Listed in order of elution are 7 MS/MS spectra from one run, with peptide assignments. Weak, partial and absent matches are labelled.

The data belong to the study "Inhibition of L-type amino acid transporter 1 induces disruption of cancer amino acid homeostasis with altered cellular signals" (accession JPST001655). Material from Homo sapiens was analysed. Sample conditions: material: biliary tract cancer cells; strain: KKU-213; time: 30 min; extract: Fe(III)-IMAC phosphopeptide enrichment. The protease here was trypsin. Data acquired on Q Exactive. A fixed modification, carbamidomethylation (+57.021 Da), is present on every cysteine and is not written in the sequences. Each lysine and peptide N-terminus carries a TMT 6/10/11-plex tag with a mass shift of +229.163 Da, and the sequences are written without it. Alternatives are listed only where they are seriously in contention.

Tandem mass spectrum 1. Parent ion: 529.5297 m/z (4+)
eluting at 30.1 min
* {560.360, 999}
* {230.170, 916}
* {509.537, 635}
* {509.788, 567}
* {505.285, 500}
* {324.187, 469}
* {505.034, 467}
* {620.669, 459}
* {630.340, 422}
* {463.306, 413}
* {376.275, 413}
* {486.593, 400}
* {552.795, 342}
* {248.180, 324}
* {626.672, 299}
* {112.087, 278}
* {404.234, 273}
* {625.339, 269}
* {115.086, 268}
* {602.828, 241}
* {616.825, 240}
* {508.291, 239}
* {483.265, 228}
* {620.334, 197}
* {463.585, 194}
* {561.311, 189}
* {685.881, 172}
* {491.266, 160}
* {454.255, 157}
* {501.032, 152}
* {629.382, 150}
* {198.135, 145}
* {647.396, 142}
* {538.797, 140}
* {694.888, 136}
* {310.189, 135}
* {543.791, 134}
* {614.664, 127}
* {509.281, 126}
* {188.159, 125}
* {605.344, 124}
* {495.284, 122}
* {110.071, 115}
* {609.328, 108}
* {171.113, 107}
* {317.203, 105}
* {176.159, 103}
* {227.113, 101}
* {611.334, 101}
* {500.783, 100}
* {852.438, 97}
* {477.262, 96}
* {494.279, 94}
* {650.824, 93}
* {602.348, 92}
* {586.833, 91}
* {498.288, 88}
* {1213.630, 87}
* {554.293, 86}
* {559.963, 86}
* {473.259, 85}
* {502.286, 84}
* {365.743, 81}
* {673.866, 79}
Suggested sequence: SSSRPTTASQRS[Phospho]PSK, fairly confident, 95% / SSSRPTTAS[Phospho]QRSPSK, doubtful, 5%
Assigned peaks for the leading candidate: 112.09 is imm(R-NH3), 230.17 is tag ion, 317.20 is b1, 324.19 is b4^2, 376.28 is y1, 404.23 is b2, 463.31 is y2, 463.59 is b11^3, 473.26 is b3-H2O, 491.27 is b3, 505.03 is precursor-H3PO4^4, 505.29 is precursor-H3PO4^4 13C, 509.28 is b8^2, 543.79 is b9-H2O^2, 552.80 is b9^2, 560.36 is y3, 586.83 is y9-H3PO4^2, 616.83 is b10^2, 629.38 is y4-H3PO4, 630.34 is b4-NH3

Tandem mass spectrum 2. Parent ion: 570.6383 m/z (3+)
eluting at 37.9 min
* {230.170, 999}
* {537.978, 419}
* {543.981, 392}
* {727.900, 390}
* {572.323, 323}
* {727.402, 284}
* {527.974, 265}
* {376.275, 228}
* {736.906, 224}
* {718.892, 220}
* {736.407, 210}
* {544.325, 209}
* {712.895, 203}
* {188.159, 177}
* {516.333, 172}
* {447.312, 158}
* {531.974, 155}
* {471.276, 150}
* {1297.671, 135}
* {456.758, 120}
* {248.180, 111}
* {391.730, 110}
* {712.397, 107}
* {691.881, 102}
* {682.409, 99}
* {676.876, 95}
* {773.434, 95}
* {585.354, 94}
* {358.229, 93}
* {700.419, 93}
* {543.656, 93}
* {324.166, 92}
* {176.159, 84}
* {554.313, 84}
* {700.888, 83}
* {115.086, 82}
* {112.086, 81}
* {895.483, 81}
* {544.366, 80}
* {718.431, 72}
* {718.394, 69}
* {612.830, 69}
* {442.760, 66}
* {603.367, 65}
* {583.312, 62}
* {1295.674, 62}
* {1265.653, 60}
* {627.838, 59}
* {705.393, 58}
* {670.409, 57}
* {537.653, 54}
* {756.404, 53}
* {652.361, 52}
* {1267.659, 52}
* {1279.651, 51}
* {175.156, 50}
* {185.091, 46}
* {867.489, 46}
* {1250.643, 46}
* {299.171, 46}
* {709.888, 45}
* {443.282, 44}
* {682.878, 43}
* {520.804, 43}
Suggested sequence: PGSTPSRPSS[Phospho]AK, fairly confident, 95% / PGSTPSRPS[Phospho]SAK, doubtful, 5%
Assigned peaks for the leading candidate: 112.09 is imm(R-NH3), 230.17 is tag ion, 376.28 is y1, 443.28 is a3, 447.31 is y2, 456.76 is b7^2, 471.28 is b3, 516.33 is y3-H3PO4, 520.80 is y8-H3PO4^2, 537.98 is precursor-H3PO4^3, 544.33 is a4, 554.31 is b4-H2O, 572.32 is b4, 583.31 is b10-H3PO4^2, 603.37 is y4-H3PO4, 700.42 is y5-H3PO4, 756.40 is b6, 895.48 is b7-NH3

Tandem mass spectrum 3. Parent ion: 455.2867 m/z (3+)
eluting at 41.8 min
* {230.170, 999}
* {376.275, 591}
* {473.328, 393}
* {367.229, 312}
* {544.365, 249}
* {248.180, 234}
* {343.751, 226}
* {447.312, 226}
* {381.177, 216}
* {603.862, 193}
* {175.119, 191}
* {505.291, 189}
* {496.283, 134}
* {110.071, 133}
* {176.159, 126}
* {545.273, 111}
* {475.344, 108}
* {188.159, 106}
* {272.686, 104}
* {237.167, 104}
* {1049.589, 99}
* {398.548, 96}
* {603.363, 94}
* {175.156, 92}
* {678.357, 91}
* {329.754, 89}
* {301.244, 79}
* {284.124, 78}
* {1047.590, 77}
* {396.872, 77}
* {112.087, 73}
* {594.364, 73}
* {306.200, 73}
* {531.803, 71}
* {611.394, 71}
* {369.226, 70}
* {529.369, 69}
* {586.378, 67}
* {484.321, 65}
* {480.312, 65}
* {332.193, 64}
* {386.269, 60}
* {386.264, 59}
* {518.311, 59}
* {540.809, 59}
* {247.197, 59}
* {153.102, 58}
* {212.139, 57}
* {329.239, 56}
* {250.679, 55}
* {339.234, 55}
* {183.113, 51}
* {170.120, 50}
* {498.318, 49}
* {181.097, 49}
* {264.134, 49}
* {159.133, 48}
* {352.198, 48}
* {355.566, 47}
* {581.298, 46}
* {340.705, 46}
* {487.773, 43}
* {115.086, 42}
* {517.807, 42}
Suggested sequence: VKPET[Dehydrated]PPR, doubtful, 35%
Assigned peaks: 112.09 is imm(R-NH3), 175.12 is y1, 230.17 is tag ion, 301.24 is a1, 329.24 is b1, 343.75 is b2^2, 352.20 is y3-NH3, 369.23 is y3, 498.32 is b5^2, 518.31 is y7^2, 581.30 is y5, 678.36 is y6

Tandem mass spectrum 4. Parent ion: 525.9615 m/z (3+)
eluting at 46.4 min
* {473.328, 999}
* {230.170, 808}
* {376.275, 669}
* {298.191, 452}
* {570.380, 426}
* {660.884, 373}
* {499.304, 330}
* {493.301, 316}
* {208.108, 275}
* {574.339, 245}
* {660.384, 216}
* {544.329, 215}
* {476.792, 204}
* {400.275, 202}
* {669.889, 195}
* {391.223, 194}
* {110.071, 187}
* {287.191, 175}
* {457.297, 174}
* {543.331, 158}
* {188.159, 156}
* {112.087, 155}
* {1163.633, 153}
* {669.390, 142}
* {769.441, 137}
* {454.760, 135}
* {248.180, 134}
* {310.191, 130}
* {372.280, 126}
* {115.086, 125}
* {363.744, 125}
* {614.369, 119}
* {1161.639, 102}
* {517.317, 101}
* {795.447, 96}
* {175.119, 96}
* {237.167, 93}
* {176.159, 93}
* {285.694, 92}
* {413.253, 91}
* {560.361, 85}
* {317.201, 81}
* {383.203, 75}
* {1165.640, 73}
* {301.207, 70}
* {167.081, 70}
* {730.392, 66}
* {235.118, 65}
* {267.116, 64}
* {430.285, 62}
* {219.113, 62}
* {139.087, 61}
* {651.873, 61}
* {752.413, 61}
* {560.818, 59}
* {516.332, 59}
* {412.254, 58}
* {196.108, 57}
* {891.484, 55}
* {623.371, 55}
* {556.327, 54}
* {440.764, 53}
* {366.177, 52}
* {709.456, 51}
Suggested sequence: GLGS[Phospho]PERPPK, confident, 99%
Assigned peaks: 112.09 is imm(R-NH3), 230.17 is tag ion, 237.17 is y2^2, 285.69 is y3^2, 287.19 is b1, 363.74 is y4^2, 372.28 is a2, 376.28 is y1, 383.20 is internal PER, 400.28 is b2, 454.76 is b7-H3PO4^2, 457.30 is b3, 473.33 is y2, 476.79 is y6^2, 493.30 is precursor-H3PO4^3, 570.38 is y3, 623.37 is b5-H3PO4, 709.46 is y4-NH3, 752.41 is b6-H3PO4

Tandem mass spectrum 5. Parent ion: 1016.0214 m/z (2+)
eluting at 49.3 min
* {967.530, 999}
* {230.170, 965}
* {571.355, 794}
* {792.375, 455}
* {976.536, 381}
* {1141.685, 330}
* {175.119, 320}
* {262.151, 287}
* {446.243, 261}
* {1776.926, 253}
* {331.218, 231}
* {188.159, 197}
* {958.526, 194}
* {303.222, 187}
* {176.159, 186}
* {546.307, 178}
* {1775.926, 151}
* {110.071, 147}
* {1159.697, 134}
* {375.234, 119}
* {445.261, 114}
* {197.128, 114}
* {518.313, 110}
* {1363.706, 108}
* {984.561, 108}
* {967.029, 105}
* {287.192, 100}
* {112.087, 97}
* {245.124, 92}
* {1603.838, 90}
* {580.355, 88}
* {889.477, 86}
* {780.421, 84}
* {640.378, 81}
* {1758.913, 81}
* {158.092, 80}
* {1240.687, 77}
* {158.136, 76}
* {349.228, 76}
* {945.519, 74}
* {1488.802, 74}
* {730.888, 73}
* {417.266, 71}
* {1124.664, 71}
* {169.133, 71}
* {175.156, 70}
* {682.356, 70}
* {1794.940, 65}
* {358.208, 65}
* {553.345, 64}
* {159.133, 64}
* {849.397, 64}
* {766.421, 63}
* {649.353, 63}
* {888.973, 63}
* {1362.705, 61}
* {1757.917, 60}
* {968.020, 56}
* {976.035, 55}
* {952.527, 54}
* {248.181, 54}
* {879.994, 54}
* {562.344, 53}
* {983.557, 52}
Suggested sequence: TNTMN[Deamidated]GS[Phospho]KSPVISR, fairly confident, 90%
Assigned peaks: 112.09 is imm(R-NH3), 158.09 is y1-NH3, 175.12 is y1, 230.17 is tag ion, 245.12 is y2-NH3, 262.15 is y2, 303.22 is a1, 331.22 is b1, 358.21 is y3-NH3, 375.23 is y3, 417.27 is a2, 445.26 is b2, 518.31 is a3, 546.31 is b3, 553.35 is y5-H2O, 571.36 is y5, 640.38 is y6-H2O, 792.38 is b5, 849.40 is b6, 967.03 is precursor-H3PO4^2, 1141.69 is y9-H3PO4, 1362.71 is b9-H3PO4, 1488.80 is y12-H3PO4

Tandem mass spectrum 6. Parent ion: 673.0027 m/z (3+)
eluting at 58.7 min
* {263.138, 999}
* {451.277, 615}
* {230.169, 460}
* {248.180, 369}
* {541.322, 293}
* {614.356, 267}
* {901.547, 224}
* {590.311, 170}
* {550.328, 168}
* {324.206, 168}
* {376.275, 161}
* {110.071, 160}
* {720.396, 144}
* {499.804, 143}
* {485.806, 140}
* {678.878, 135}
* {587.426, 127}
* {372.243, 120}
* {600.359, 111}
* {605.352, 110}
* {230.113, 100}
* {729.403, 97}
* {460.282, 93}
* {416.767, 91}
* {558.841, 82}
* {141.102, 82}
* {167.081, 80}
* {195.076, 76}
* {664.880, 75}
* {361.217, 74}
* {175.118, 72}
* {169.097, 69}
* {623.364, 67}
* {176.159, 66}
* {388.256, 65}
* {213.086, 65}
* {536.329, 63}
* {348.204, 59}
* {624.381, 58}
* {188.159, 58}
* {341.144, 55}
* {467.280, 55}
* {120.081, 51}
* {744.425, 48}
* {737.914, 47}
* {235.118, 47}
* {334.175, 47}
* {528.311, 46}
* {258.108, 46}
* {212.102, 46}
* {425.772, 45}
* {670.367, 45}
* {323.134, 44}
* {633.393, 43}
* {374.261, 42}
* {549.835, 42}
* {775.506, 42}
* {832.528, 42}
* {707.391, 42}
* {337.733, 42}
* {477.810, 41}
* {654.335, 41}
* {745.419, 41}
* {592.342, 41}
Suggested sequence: KSTGS[Phospho]PTQETQAPF, confident, 99%
Assigned peaks: 120.08 is imm(F), 141.10 is internal AP-CO, 169.10 is internal AP, 212.10 is internal TQ-H2O, 230.11 is internal TQ, 230.17 is tag ion, 258.11 is internal QE, 263.14 is y2, 334.18 is y3, 337.73 is b2^2, 388.26 is b3^2, 416.77 is b4^2, 451.28 is b5-H3PO4^2, 499.80 is b6-H3PO4^2, 550.33 is b7-H3PO4^2, 587.43 is b1, 590.31 is b7-H2O^2, 614.36 is b8-H3PO4^2, 654.34 is b8-H2O^2, 678.88 is b9-H3PO4^2, 729.40 is b10-H3PO4^2, 775.51 is b3, 832.53 is b4, 901.55 is b5-H3PO4

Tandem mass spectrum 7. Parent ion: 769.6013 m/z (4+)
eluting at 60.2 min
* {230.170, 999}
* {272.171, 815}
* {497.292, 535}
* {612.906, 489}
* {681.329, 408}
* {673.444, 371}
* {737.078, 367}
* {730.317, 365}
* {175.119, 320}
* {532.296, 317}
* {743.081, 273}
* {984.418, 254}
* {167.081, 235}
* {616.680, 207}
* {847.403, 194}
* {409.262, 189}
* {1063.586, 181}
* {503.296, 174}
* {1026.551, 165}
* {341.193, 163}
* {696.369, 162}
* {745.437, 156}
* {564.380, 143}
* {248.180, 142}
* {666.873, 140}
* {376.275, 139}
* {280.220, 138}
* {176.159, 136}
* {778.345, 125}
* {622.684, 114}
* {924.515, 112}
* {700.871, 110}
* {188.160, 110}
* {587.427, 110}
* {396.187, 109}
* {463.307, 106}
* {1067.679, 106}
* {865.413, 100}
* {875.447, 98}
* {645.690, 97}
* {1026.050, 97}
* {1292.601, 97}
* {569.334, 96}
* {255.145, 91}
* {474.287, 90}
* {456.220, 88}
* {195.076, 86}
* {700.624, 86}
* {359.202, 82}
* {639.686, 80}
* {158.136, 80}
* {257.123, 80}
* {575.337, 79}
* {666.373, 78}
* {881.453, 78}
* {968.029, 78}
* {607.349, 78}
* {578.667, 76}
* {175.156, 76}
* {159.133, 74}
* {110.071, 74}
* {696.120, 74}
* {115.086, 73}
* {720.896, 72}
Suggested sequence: KTEMDKS[Phospho]PFNS[Phospho]PSPQDS[Phospho]PR, leaning, 75% / KTEMDKS[Phospho]PFNSPS[Phospho]PQDS[Phospho]PR, doubtful, 25%
Assigned peaks for the leading candidate: 175.12 is y1, 230.17 is tag ion, 255.15 is y2-NH3, 272.17 is y2, 341.19 is y3-H3PO4, 409.26 is b3^2, 456.22 is y4-H3PO4, 474.29 is b6^3, 532.30 is b5^2, 587.43 is b1, 681.33 is y6-H3PO4, 745.44 is b7-H3PO4^2, 865.41 is y8-H3PO4, 924.52 is b10-H3PO4^2, 1063.59 is b5